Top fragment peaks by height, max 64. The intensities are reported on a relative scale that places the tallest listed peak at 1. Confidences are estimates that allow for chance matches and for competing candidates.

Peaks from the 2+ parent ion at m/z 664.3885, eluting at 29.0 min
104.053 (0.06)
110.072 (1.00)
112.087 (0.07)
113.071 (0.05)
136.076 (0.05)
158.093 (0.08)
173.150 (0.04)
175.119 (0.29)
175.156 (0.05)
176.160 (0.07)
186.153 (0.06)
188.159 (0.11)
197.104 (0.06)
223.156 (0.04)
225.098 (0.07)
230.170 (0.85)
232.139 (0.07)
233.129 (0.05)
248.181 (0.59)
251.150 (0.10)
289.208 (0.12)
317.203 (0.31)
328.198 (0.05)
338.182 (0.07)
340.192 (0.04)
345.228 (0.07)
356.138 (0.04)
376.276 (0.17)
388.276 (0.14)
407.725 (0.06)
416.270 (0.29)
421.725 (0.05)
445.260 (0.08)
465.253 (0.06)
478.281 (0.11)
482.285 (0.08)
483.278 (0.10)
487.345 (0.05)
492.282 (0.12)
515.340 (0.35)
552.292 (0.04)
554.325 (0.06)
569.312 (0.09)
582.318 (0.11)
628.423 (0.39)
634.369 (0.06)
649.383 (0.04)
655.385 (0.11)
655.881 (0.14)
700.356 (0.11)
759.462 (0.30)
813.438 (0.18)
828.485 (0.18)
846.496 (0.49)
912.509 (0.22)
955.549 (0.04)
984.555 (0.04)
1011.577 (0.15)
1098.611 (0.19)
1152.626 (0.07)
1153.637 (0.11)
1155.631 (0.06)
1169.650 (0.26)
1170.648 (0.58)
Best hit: [TMT6plex]-SVVLMSHLGR (0.99)
Chemical formula: C55[13C]4H103N16[15N]O15S
Monoisotopic mass: 1326.7645 Da
Precursor mass error: -1.5 ppm
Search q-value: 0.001
Organism: Homo sapiens
Observed mass: 1326.762 Da
Order not shown by the fragments: none
What each peak is: 104.053 (imm. M) | 110.072 (imm. H) | 112.087 (imm. R-NH3) | 158.093 (y1-NH3) | 175.119 (y1) | 197.104 (internal SH-CO) | 223.156 (internal HL-CO) | 225.098 (internal SH) | 230.170 (tag ion) | 232.139 (y2) | 251.150 (internal HL) | 289.208 (a1) | 317.203 (b1) | 328.198 (y3-NH3) | 338.182 (internal SHL) | 345.228 (y3) | 356.138 (internal MSH) | 388.276 (a2) | 416.270 (b2) | 465.253 (y4-NH3) | 482.285 (y4) | 483.278 (b7-H2O^2+) | 487.345 (a3) | 492.282 (b7^2+) | 515.340 (b3) | 552.292 (y5-NH3) | 569.312 (y5) | 628.423 (b4) | 655.385 (precursor-H2O^2+) | 655.881 (precursor-NH3^2+) | 700.356 (y6) | 759.462 (b5) | 813.438 (y7) | 828.485 (b6-H2O) | 846.496 (b6) | 912.509 (y8) | 1011.577 (y9)

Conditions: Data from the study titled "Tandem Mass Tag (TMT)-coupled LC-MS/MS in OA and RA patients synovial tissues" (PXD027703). Derived from Homo sapiens. Proteins were digested with trypsin. Note that the data were acquired on Q Exactive with HCD fragmentation.